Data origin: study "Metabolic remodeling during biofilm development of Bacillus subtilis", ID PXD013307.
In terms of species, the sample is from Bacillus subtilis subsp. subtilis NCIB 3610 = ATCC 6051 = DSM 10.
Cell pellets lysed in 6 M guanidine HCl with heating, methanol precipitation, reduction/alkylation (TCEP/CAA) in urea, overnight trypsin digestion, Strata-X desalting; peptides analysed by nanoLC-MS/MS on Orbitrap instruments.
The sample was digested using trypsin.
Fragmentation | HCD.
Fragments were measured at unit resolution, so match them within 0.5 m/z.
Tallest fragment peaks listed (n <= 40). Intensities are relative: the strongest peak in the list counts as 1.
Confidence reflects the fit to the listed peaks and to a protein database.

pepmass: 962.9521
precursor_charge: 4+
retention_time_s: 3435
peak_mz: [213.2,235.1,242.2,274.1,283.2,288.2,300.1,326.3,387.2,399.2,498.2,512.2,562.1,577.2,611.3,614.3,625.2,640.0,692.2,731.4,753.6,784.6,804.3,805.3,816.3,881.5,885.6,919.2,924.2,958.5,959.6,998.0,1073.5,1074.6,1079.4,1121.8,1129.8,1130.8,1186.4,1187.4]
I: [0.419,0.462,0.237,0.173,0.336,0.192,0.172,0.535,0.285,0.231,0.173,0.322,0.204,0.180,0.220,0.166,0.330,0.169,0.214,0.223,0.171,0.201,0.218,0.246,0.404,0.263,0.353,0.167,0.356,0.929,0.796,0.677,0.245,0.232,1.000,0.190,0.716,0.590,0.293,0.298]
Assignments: 1079.4 y17++ | 958.5 parent-H2O++++ | 1129.8 y18++ | 283.2 a2 | 625.2 b11++ | 1186.4 y19++ | 805.3 b6 | 804.3 y6 | 692.2 b5 | 562.1 y4 | 753.6 y18+++
ID: YFPHFIASDLGTEITYFSEHNFGQQDNKWNSR
Probability: 90%
Modified residues: none
Bonds covered: 8 of 31
Protein match: Kanosamine-6-phosphate phosphatase (ntdB, O07565)
Protein's organism: Bacillus subtilis